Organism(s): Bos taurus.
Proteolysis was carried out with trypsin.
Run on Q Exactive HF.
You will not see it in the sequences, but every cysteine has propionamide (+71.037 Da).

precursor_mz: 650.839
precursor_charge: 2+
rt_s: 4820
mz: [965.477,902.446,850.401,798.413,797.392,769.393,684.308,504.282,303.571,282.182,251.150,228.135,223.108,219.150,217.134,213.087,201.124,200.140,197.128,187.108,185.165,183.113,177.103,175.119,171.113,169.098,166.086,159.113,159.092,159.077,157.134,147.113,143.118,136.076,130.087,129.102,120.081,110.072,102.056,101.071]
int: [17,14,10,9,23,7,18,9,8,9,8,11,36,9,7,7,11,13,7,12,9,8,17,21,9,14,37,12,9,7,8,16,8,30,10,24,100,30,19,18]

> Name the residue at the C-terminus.
Phenylalanine, symbol F.

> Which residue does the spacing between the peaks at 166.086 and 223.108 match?
The observed gap, 57.022, agrees with the residue mass of glycine (G), 57.021.

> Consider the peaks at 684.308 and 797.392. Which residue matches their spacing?
A residue mass of 113.084, that of leucine or isoleucine (L/I), matches the observed gap of 113.084.

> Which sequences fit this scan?
LNDGHFIPALGF - 0.99

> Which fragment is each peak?
166.086,y1
223.108,y2
504.282,y5
228.135,b2
684.308,b6
797.392,b7
965.477,b9
200.140,a2
143.118,int. LG-CO
169.098,int. PA
171.113,int. LG
282.182,int. IPA
110.072,imm H
120.081,imm F

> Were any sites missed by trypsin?
It has none.

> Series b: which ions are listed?
b2, b6, b7 and b9.

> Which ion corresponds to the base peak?
The ion observed at m/z 120.081 is imm F. It represents the immonium ion of phenylalanine.